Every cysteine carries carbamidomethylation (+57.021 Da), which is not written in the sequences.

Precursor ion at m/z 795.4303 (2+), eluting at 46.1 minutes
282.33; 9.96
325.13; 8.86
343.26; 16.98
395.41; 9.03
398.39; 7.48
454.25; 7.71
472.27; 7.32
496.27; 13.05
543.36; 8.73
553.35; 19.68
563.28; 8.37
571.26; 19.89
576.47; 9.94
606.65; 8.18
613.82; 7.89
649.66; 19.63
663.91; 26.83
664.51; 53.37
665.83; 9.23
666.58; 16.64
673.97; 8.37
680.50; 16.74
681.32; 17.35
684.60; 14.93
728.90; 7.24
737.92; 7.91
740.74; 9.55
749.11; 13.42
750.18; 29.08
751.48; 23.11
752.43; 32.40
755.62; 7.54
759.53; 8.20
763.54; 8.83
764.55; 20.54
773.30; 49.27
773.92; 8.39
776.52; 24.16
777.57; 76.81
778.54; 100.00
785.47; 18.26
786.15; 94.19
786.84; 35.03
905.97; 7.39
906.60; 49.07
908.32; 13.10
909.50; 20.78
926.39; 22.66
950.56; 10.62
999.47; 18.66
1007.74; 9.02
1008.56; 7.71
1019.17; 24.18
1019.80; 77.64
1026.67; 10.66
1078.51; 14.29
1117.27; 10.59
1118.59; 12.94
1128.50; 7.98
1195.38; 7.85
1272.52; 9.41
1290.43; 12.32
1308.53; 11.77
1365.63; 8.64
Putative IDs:
#1 EVNEVIQNPATITR(+6) [99%]
Calculated mass: 1588.8516 Da; Intensity explained: 45%; Bonds covered: 9 of 13; Organism: Mus musculus; Observed mass: 1588.846 Da; Residues the ladder does not order: E1-N3, P9-A10, T13-R14
Ion assignments: 282.33 = y2, 325.13 = b3-H2O, 343.26 = b3, 395.41 = y3, 454.25 = b4-H2O, 472.27 = b4, 496.27 = y4, 543.36 = a5, 553.35 = b5-H2O, 571.26 = b5, 664.51 = y6, 666.58 = b6-H2O, 684.60 = b6, 778.54 = y7, 786.15 = prec-H2O(2+), 906.60 = y8, 909.50 = b8-NH3, 926.39 = b8, 1019.80 = y9, 1118.59 = y10

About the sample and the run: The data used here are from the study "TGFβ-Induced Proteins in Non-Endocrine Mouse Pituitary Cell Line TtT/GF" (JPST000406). Organism(s): Mus musculus. Enzyme: trypsin. MS instrument: LTQ Orbitrap. Fragments were measured at unit resolution, so match them within 0.5 m/z.